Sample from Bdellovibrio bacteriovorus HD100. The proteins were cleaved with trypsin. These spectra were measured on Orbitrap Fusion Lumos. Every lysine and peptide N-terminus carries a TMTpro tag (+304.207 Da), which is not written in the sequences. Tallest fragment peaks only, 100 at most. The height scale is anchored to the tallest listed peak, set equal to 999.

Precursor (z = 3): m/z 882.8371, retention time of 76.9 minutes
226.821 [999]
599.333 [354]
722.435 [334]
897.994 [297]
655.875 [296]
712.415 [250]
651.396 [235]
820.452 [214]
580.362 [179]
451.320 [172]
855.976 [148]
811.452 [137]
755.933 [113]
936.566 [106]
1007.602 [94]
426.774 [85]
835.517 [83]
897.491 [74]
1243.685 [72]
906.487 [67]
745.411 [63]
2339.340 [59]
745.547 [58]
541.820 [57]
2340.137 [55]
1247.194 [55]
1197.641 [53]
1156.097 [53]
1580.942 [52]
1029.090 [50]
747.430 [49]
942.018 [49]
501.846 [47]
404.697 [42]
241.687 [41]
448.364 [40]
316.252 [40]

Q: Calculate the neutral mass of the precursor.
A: Evaluating 3 × (m/z − 1.00728) gives 2645.489 Da.

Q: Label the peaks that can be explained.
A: y1 +K 451.32 | y2 +E 580.36 | y3 +A 651.40 | y4 +A 722.44 | y5 +L 835.52 | y6 +T 936.57 | y7 +A 1007.60 | y14(2+) 897.99 | b2(2+) +KD 426.77 | b4(2+) +TE 541.82 | b5(2+) +D 599.33 | b6(2+) +I 655.88 | b7(2+) +I 712.42 | b8(2+) +S 755.93 | b9(2+) +E 820.45 | b10(2+) +A 855.98 | b11(2+) +T 906.49 | b9-H2O(2+) 811.45 | b11-H2O(2+) 897.49

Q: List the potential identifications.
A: KDTEDIISEATLAAEK, high